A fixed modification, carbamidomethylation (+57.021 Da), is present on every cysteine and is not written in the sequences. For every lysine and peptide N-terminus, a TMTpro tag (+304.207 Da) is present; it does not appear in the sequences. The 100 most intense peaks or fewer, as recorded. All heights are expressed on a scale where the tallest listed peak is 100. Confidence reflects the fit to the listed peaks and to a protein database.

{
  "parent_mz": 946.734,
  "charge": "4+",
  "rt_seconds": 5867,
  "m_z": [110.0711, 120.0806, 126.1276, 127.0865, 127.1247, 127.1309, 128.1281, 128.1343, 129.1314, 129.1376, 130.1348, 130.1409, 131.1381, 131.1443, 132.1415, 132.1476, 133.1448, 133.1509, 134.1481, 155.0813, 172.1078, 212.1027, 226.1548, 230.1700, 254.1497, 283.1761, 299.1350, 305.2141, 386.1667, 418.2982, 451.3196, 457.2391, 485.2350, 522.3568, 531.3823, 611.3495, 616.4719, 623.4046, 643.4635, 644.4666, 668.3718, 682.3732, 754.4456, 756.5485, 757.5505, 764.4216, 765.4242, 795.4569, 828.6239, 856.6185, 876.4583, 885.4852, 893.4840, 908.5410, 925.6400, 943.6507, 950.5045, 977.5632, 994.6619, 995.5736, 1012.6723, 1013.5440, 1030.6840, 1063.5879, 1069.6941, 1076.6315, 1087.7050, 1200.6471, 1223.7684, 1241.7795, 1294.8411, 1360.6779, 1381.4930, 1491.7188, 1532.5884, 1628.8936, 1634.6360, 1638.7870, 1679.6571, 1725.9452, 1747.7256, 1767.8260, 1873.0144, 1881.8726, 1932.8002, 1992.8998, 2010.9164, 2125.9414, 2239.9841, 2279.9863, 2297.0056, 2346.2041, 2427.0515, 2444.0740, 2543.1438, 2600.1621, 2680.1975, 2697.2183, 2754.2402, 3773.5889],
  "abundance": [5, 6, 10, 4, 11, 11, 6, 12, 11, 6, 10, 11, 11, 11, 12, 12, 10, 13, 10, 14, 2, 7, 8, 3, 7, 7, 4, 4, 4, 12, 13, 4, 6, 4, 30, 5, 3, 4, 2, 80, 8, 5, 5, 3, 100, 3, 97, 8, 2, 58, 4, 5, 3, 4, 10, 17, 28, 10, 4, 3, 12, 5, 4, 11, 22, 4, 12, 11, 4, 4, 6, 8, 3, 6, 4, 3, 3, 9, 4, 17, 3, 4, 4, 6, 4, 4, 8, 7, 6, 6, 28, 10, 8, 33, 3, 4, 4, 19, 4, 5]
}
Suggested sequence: LLILVSSGPGVFGNDENEFMCHLGQPGCK [99%]
Modified residues: only the fixed ones
Chemical formula: C154[13C]14H265N39[15N]4O49S3
Cleavages seen: 28 of 28
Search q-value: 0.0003
Stretches of unproven order: none
Assigned peaks: y1 at 451.3196; y2 at 611.3495; y3 at 668.3718; y4 at 765.4242; y5 at 893.4840; y6 at 950.5045; y7 at 1063.5879; y8 at 1200.6471; y9 at 1360.6779; y10 at 1491.7188; y11 at 1638.7870; y12 at 1767.8260; y13 at 1881.8726; y14 at 2010.9164; y15 at 2125.9414; y16 at 2239.9841; y17 at 2297.0056; y18 at 2444.0740; y19 at 2543.1438; y20 at 2600.1621; y21 at 2697.2183; y22 at 2754.2402; b1 at 418.2982; b2 at 531.3823; b3 at 644.4666; b4 at 757.5505; b5 at 856.6185; b6 at 943.6507; b7 at 1030.6840; b8 at 1087.7050; b10 at 1241.7795; y5-NH3 at 876.4583; y14-H2O at 1992.8998; y17-NH3 at 2279.9863; y18-NH3 at 2427.0515; y21-NH3 at 2680.1975; b6-H2O at 925.6400; b7-H2O at 1012.6723; b8-H2O at 1069.6941; b10-H2O at 1223.7684; a3 at 616.4719; a5 at 828.6239; internal GP-CO at 127.0865; internal GP at 155.0813; internal GPG at 212.1027; internal PGV at 254.1497; internal SGPG at 299.1350; immonium H at 110.0711; immonium F at 120.0806; intact tag at 305.2141; reporter ion at 126.1276; reporter ion at 127.1247; reporter ion at 127.1309; reporter ion at 128.1281; reporter ion at 128.1343; reporter ion at 129.1314; reporter ion at 129.1376; reporter ion at 130.1348; reporter ion at 130.1409; reporter ion at 131.1381; reporter ion at 131.1443; reporter ion at 132.1415; reporter ion at 132.1476; reporter ion at 133.1448; reporter ion at 133.1509; reporter ion at 134.1481

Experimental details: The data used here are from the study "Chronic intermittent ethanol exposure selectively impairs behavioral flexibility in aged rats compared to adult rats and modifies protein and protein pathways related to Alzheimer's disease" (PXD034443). The sample comes from Rattus norvegicus. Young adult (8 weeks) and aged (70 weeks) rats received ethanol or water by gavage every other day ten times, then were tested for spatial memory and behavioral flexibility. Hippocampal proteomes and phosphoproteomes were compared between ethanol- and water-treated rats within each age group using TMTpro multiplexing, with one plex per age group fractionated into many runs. Conditions of this sample: material: hippocampus; time: young adult (8 weeks old at start); tmt mix: ethanol gavage and water gavage rats; fraction: 19. Digestion enzyme: trypsin. Acquisition was done on Q Exactive HF.